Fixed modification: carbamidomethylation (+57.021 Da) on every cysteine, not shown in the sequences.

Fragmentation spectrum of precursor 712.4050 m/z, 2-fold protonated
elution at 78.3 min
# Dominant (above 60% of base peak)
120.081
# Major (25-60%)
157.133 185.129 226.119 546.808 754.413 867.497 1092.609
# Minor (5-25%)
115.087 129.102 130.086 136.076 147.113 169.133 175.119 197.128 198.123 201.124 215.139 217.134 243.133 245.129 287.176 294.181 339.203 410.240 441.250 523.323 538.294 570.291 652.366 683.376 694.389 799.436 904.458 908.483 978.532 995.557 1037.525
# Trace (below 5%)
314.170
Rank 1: ALFPQIALEFFK (confidence 0.99)
Precursor error: +3.0 ppm
Intensity explained: 86%
Bonds covered: 10 of 11
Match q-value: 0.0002
Order not shown by the fragments: A1-L2
Peak labels:
147.113,y1
294.181,y2
441.250,y3
570.291,y4
683.376,y5
754.413,y6
867.497,y7
995.557,y8
1092.609,y9
546.808,y9++
185.129,b2
129.102,y1-H2O
130.086,y1-NH3
978.532,y8-NH3
538.294,y9-NH3++
157.133,a2
198.123,internal-PQ-CO
215.139,internal-LE-CO
217.134,internal-FP-CO
226.119,internal-PQ
243.133,internal-LE
245.129,internal-FP
314.170,internal-ALE
339.203,internal-PQI
410.240,internal-PQIA
523.323,internal-PQIAL
652.366,internal-PQIALE
120.081,imm. F

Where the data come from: Peptides were generated by digestion with trypsin. Tandem mass spectra were obtained on Orbitrap Exploris 480 by means of HCD fragmentation.